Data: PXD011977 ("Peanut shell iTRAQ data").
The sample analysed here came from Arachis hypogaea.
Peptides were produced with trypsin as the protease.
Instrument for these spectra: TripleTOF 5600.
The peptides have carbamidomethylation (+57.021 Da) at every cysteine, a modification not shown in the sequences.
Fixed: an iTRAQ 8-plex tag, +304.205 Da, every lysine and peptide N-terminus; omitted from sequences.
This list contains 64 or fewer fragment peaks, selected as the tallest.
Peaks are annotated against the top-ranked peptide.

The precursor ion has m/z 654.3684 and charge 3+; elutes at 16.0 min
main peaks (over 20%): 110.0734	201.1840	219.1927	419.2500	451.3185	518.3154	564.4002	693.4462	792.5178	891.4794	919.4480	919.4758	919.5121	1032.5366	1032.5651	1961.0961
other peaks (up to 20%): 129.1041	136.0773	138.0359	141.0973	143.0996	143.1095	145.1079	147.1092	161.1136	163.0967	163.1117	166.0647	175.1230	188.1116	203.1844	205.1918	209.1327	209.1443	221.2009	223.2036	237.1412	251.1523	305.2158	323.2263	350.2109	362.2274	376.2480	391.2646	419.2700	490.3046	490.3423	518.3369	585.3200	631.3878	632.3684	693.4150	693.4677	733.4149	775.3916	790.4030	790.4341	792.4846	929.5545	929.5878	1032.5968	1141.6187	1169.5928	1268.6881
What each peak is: 451.32 y1 | 564.40 y2 | 693.45 y3 | 792.52 y4 | 929.59 y5 | 419.25 b1 | 518.32 b2 | 632.37 b3 | 733.41 b4 | 790.43 b5 | 919.48 b6 | 1032.57 b7 | 585.32 b8^2+ | 1268.69 b9 | 391.26 a1 | 891.48 a6 | 110.07 imm(H)
Putative peptide: NVNTGELHVEIK (0.99)
PTMs: only the fixed ones; Formula: C72[13C]14H145N23[15N]2O26; Calculated monoisotopic mass: 1960.1203 Da; Mass error: -18.8 ppm; Bonds covered: 11 of 11; Protein match: C2 domain-containing protein (Ahy_B04g070795, A0A444ZJA7); Protein positions: 144-155; Protein's organism: Arachis hypogaea; Order not shown by the fragments: none